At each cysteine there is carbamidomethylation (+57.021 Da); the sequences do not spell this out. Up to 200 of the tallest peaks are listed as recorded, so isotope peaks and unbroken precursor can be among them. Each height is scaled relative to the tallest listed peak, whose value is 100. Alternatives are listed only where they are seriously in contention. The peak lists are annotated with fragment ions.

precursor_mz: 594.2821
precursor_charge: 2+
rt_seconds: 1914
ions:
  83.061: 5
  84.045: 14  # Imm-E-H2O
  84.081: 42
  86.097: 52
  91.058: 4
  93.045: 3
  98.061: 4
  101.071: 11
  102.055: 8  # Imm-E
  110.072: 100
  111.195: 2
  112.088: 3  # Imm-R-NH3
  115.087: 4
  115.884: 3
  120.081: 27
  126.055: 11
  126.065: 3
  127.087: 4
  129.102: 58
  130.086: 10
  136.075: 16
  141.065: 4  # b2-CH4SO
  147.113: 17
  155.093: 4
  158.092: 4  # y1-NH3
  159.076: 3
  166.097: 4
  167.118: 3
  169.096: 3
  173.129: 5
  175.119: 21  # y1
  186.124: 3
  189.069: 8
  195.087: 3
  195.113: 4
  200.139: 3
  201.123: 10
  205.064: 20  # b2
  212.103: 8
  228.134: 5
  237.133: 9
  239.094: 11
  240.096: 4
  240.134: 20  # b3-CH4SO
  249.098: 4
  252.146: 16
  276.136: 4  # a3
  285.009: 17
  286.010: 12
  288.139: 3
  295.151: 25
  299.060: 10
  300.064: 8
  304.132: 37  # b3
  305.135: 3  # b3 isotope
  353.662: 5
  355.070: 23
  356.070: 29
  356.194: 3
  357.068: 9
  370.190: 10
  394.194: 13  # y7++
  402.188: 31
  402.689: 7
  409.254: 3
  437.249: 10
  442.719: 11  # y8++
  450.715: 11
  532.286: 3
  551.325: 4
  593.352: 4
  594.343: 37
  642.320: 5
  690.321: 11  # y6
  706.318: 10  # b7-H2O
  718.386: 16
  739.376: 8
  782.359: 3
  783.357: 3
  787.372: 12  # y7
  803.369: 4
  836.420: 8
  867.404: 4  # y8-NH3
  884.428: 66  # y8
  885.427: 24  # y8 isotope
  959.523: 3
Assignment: M[+15.9949]GVPPPETMGR
Confidence: 95%
Close rivals: none
Elemental formula: C49H82N14O16S2
Mass error: +1.8 ppm
Share of listed intensity explained: 27%
Backbone bonds with an ion: 5 of 10
From protein: Rab GDP dissociation inhibitor (DPMN_121140, A0A9D4GSZ6)
Organism: Dreissena polymorpha
Precursor neutral mass: 1186.550 Da
Order taken from the database: M1-G2, P6-G10

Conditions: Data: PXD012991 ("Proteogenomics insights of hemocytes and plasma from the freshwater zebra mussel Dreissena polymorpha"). The sample material stems from Dreissena polymorpha. Protein cleavage by trypsin. MS instrument: Q Exactive.